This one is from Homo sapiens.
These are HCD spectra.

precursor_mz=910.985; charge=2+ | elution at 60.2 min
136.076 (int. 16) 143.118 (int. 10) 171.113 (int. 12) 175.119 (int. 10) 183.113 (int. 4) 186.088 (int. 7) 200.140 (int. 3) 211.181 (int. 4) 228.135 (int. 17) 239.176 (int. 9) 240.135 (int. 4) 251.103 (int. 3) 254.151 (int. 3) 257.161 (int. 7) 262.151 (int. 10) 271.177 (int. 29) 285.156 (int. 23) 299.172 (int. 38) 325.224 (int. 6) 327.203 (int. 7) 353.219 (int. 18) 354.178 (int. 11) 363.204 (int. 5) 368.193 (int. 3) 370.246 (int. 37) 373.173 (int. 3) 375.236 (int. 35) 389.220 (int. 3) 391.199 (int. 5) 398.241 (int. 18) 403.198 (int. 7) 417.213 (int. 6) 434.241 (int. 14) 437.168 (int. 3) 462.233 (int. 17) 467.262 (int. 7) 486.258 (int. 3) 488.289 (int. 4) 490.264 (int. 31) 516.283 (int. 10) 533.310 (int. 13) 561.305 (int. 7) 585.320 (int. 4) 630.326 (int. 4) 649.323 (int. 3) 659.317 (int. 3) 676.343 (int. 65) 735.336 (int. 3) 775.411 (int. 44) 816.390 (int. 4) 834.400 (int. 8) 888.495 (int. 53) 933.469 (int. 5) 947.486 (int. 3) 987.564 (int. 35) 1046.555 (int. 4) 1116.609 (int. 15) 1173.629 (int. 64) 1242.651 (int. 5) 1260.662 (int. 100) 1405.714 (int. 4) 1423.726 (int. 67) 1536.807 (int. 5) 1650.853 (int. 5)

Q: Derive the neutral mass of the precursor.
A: First m/z − 1.00728, then × 2: 1819.955 Da.

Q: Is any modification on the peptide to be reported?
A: Modifications to report: none.

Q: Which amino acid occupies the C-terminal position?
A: Arginine (R).

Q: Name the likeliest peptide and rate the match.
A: VAGGLYSGEVLVWDLSR
P(correct): 0.99

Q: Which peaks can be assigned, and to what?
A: 175.12 is y1; 262.15 is y2; 375.24 is y3; 490.26 is y4; 676.34 is y5; 775.41 is y6; 888.50 is y7; 987.56 is y8; 1116.61 is y9; 1173.63 is y10; 1260.66 is y11; 1423.73 is y12; 1536.81 is y13; 1650.85 is y15; 171.11 is b2; 228.14 is b3; 285.16 is b4; 398.24 is b5; 561.31 is b6; 834.40 is b9; 933.47 is b10; 1046.56 is b11; 659.32 is y5-NH3; 1242.65 is y11-H2O; 1405.71 is y12-H2O; 630.33 is b7-H2O; 816.39 is b9-H2O; 143.12 is a2; 200.14 is a3; 257.16 is a4; 370.25 is a5; 533.31 is a6; 186.09 is internal-AGG; 251.10 is internal-YS; 299.17 is internal-AGGL; 373.17 is internal-SGEV; 391.20 is internal-GGLY; 437.17 is internal-YSGE; 136.08 is Imm-Y

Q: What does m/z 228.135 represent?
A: m/z 228.135 represents b3, namely the first 3 residues (VAG), charge 1+.

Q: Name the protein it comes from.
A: Cytoplasmic dynein 2 intermediate chain 2 (DYNC2I2, Q96EX3), residues 233 to 249.

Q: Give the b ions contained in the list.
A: b2, b3, b4, b5, b6, b9, b10 and b11.